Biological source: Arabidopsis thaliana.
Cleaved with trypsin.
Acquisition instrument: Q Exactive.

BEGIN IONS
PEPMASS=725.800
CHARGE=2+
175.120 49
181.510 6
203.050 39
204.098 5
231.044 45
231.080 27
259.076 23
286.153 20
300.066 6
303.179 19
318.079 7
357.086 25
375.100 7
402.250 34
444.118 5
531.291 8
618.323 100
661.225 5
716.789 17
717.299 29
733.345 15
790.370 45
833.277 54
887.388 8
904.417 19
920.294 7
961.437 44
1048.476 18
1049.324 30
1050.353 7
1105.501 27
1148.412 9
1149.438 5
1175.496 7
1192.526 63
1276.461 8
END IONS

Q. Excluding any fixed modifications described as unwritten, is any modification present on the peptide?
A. Yes. Mods: oxidation on M1 and dehydration on E2.

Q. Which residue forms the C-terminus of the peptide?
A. Arginine, symbol R.

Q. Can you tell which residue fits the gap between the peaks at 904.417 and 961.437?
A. Difference 57.020, in line with glycine (G) (residue mass 57.021).

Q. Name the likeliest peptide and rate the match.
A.
#1 M[+15.9949]E[-18.0106]SGSGNGDSEVQR: 90%

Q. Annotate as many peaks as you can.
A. y1+ 175.120, a2+ 231.080, b2+ 259.076, y2-NH3+ 286.153, y2+ 303.179, y3+ 402.250, y4+ 531.291, y5+ 618.323, b7+ 661.225, p-H2O++ 716.789, y6+ 733.345, y7+ 790.370, b9+ 833.277, y8-NH3+ 887.388, y8+ 904.417, y9+ 961.437, y10+ 1048.476, y11+ 1105.501, b12+ 1148.412, y12-NH3+ 1175.496, y12+ 1192.526

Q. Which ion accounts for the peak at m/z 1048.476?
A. The peak at m/z 1048.476 is assigned to y10+, which represents the last 10 residues (SGNGDSEVQR), charge 1+.

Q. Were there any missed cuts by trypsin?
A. No, none.

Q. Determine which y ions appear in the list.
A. y1, y2, y3, y4, y5, y6, y7, y8, y9, y10, y11 and y12.